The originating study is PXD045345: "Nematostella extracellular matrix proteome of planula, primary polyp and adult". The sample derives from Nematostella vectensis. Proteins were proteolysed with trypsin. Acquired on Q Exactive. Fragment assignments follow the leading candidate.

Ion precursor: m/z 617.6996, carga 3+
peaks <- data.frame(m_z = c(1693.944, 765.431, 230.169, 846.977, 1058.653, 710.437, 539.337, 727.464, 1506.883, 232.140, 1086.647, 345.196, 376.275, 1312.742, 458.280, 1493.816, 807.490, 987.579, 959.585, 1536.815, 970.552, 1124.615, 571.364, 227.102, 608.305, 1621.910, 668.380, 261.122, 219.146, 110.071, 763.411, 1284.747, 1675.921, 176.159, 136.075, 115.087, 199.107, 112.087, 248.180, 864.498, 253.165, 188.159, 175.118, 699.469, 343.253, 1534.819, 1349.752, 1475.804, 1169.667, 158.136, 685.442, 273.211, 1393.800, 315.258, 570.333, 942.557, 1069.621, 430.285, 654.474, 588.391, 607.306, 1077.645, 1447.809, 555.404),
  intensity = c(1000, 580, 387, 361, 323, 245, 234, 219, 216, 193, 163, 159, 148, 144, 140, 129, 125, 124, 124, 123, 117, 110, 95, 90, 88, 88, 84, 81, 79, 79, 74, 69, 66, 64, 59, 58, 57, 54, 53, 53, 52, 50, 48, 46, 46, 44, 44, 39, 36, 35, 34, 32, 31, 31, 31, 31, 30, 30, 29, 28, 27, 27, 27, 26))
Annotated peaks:
y4	765.431
whole tag	230.169
a7	1058.653
b4-NH3	710.437
y2	539.337
b4	727.464
y10	1506.883
b7	1086.647
b1	345.196
y1	376.275
b9	1312.742
b2	458.280
b5-NH3	807.490
b6	987.579
a6	959.585
b6-NH3	970.552
y7	1124.615
b3	571.364
internal PE	227.102
y3	668.380
internal PY	261.122
a9	1284.747
Y immonium	136.075
internal PE-CO	199.107
R-NH3 immonium	112.087
y5	864.498
a4	699.469
b10	1475.804
y9	1393.800
b7-NH3	1069.621
a2	430.285
a10	1447.809
Call: [TMT6plex]-DILRPYVPEYK[TMT6plex]
Posterior probability: 99%
Chemical formula: C82[13C]8H141N17[15N]2O22
Precursor error: +3.3 ppm
Backbone bonds with an ion: 9 of 10
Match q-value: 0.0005
From protein: Kinase (NEMVEDRAFT_v1g88290, A7RP53)
Position in protein: 59-69
Precursor neutral mass: 1850.077 Da
Order taken from the database: P5-Y6